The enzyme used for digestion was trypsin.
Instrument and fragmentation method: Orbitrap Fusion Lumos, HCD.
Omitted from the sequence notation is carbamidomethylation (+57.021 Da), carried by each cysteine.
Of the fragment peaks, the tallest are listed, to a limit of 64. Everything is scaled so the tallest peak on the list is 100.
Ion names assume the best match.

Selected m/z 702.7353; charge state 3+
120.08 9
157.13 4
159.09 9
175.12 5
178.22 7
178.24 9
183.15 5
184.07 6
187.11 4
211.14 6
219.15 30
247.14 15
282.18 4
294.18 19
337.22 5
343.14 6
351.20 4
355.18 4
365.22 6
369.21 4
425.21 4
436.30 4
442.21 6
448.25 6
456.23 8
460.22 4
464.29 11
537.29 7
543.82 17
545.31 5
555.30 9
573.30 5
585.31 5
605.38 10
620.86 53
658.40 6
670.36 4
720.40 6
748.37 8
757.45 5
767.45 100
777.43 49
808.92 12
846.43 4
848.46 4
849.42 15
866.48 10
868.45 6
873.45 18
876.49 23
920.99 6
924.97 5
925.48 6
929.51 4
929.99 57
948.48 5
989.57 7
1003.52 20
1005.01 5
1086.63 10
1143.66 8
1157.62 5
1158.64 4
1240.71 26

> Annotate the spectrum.
m/z 175.12: y1 +R
m/z 605.38: y5
m/z 720.40: y6 +D
m/z 777.43: y7 +G
m/z 876.49: y8 +V
m/z 989.57: y9 +L
m/z 1086.63: y10 +P
m/z 543.82: y10 2+
m/z 1143.66: y11 +G
m/z 1240.71: y12 +P
m/z 620.86: y12 2+
m/z 767.45: y15 2+ +PPV
m/z 187.11: b2 +VS
m/z 460.22: b4 +WS
m/z 573.30: b5 +L
m/z 670.36: b6 +P
m/z 866.48: b8 +PV
m/z 355.18: b3-H2O
m/z 442.21: b4-H2O
m/z 555.30: b5-H2O
m/z 848.46: b8-H2O
m/z 545.31: a5
m/z 183.15: int. LP-CO
m/z 211.14: int. LP
m/z 294.18: int. PPV
m/z 351.20: int. PVPG
m/z 365.22: int. PGPL
m/z 448.25: int. PPVPG
m/z 464.29: int. PGPLV
m/z 120.08: imm(F)
m/z 159.09: imm(W)

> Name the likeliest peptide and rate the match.
VSWSLPPVPGPLVGDGFLLR, secure

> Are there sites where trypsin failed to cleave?
No.

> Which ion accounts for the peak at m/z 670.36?
For m/z 670.36, the assignment is b6: the first 6 residues (VSWSLP), charge 1+.